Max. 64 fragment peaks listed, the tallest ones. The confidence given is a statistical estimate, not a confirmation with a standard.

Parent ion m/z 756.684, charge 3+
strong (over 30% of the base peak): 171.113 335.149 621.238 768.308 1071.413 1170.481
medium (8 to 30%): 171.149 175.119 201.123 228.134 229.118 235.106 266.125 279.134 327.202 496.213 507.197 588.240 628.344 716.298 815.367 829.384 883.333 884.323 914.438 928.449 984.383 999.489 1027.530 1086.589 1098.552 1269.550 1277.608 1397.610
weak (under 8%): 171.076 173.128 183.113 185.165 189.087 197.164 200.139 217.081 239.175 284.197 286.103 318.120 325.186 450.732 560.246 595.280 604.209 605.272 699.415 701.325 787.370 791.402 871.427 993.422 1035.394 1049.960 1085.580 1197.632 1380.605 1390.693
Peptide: GILGYTEHQVVSTDFNGDC[Carbamidomethyl]R
Confidence: near certain
Mods: carbamidomethylation on C19 | Monoisotopic mass: 2267.0277 Da | Bond coverage: 13 of 19 | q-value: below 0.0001 | Species: Danio rerio
Peak labels: 171.076 int ST-H2O, 171.113 b2, 175.119 y1, 189.087 int ST, 200.139 int QV-CO, 217.081 y3-NH3 2+, 228.134 int QV, 266.125 int HQ, 284.197 b3, 318.120 y2-NH3, 327.202 int QVV, 335.149 y2, 496.213 int TEHQ, 507.197 y4, 604.209 y5-NH3, 621.238 y5, 768.308 y6, 871.427 b8, 883.333 y7, 984.383 y8, 999.489 b9, 1071.413 y9, 1098.552 b10, 1170.481 y10, 1197.632 b11, 1269.550 y11, 1397.610 y12

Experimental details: The sample analysed here came from Danio rerio. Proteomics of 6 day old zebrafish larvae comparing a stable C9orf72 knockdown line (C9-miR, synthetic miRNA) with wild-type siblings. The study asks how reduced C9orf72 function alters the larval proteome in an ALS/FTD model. Experimental condition: material: whole larvae; time: 6 days post fertilization. Enzyme: trypsin. Acquisition instrument: Q Exactive.